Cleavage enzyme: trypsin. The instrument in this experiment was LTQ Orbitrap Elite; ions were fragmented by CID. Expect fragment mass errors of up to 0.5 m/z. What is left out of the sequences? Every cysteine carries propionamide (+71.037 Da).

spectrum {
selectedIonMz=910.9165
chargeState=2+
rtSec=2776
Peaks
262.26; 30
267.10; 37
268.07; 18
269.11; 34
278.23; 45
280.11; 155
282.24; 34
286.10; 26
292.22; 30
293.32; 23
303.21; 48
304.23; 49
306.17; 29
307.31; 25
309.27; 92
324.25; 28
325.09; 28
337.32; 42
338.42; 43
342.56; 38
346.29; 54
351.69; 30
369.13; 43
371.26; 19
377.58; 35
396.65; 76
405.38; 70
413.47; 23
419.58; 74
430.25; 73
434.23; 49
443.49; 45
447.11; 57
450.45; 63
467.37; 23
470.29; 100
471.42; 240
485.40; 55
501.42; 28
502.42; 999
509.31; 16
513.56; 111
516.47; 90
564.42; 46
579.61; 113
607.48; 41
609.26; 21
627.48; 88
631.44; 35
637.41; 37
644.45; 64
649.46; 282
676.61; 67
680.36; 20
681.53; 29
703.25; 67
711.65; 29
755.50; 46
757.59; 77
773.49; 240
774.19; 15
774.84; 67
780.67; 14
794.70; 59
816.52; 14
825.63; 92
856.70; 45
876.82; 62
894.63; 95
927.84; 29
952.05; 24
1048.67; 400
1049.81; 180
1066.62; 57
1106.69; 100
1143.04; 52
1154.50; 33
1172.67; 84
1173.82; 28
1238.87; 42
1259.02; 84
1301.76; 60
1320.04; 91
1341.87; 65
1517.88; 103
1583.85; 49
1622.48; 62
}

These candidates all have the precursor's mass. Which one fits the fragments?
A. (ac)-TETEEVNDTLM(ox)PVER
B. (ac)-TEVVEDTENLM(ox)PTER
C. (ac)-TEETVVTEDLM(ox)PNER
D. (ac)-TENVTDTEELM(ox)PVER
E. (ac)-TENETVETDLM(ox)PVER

Answer: B
Matched fragment ions of the b and y series: 3 for A, 12 for B, 3 for C, 4 for D and 4 for E.

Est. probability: 99%
Fragment annotation:
  304.23 y2
  405.38 y3
  502.42 y4
  649.46 y5
  1106.69 y9
  471.42 b4
  816.52 b7
  1172.67 b10
  1517.88 b13
  485.40 y4-NH3
  631.44 y5-H2O
  1301.76 b11-H2O
  443.49 a4
  1173.82 b10+i